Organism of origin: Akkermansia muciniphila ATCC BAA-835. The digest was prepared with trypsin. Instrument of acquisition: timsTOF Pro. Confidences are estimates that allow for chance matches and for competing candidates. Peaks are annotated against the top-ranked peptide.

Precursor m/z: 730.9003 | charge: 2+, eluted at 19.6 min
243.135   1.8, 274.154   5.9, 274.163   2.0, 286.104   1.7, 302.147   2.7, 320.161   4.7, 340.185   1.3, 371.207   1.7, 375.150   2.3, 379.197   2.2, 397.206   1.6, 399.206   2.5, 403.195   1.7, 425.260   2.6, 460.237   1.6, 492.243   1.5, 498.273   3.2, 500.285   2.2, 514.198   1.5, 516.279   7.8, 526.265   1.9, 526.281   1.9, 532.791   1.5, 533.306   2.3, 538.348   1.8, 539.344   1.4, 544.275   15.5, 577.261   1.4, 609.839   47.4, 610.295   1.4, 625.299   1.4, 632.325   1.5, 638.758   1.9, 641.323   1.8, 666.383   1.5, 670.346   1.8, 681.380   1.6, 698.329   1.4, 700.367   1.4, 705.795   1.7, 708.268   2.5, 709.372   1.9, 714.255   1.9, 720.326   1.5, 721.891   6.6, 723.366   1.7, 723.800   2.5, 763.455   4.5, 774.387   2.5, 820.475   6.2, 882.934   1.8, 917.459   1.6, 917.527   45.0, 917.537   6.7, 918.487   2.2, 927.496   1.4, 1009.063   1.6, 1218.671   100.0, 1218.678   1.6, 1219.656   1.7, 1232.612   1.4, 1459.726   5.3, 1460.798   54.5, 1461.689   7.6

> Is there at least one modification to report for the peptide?
The answer is no.

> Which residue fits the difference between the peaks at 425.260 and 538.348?
For a gap of 113.088, the match is leucine or isoleucine (L/I), with residue mass 113.084.

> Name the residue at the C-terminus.
Residue: arginine (R).

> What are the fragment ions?
y3 (425.260), y4 (538.348), y7 (763.455), y8 (820.475), y9 (917.527), y12 (1218.671), y12 2+ (609.839), y13 2+ (666.383), b2 (243.135), b3 (340.185), b4 (397.206), b5 (544.275), b6 (641.323), b4-H2O (379.197), b5-H2O (526.265), a5 (516.279), p-H2O 2+ (721.891), p (1460.798), int. PGF (302.147)

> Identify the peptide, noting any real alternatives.
ELPGFPGPAGLIHR [confident]